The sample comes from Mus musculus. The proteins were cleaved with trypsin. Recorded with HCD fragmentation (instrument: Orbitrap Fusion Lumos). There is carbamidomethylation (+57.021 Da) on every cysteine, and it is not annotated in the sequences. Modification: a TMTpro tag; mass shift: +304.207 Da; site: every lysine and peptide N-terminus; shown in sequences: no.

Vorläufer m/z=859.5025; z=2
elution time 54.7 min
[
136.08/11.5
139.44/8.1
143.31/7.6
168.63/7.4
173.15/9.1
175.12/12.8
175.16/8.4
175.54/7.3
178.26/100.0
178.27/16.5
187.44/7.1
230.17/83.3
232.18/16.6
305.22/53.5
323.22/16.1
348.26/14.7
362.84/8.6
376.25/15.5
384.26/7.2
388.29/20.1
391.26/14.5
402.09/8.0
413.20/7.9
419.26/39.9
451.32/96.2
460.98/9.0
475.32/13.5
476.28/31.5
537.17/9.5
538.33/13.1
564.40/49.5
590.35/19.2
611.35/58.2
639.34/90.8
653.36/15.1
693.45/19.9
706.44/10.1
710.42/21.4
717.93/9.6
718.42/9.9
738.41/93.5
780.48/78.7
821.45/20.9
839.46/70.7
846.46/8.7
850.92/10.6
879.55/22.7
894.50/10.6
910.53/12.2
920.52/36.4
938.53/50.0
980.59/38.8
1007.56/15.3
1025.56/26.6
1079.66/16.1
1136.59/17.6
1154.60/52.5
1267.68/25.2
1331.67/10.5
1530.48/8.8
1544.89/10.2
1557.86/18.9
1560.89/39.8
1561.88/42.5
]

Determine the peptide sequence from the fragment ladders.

Converting the precursor at m/z 859.5025 (2+) to neutral mass gives 1716.990 Da.

In the y series, reading runs from the C-terminus and begins at water plus a proton (19.018):
y1 451.32: +432.30 = K(+304.21)
y2 564.40: +113.08 = L/I
y3 693.45: +129.05 = E
y4 780.48: +87.03 = S
y5 879.55: +99.07 = V
y6 980.59: +101.04 = T
y7 1079.66: +99.07 = V
What remains between the final y ion and the whole peptide (MH+)? 638.34 = a gap of unknown composition

b series, read from the N-terminus, starting from a proton (1.007):
b1 419.26: +418.25 = N with the terminal +304.21
b2 476.28: +57.02 = G
b3 639.34: +163.06 = Y
b4 738.41: +99.07 = V
b5 839.46: +101.05 = T
b6 938.53: +99.07 = V
b7 1025.56: +87.03 = S
b8 1154.60: +129.04 = E
b9 1267.68: +113.08 = L/I
Spacing between the final b ion and MH+ minus water: 432.31 = K(+304.21)

The spectrum matches NGYVTVSEIK, whose calculated mass is 1716.991 Da. These steps cannot tell L from I.

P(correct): 0.99
Identified fragments:
451.32: y1
564.40: y2
693.45: y3
780.48: y4
879.55: y5
980.59: y6
1079.66: y7
419.26: b1
476.28: b2
639.34: b3
738.41: b4
839.46: b5
938.53: b6
1025.56: b7
1154.60: b8
1267.68: b9
821.45: b5-H2O
920.52: b6-H2O
1007.56: b7-H2O
1136.59: b8-H2O
391.26: a1
611.35: a3
710.42: a4
910.53: a6
136.08: imm Y
305.22: cleaved tag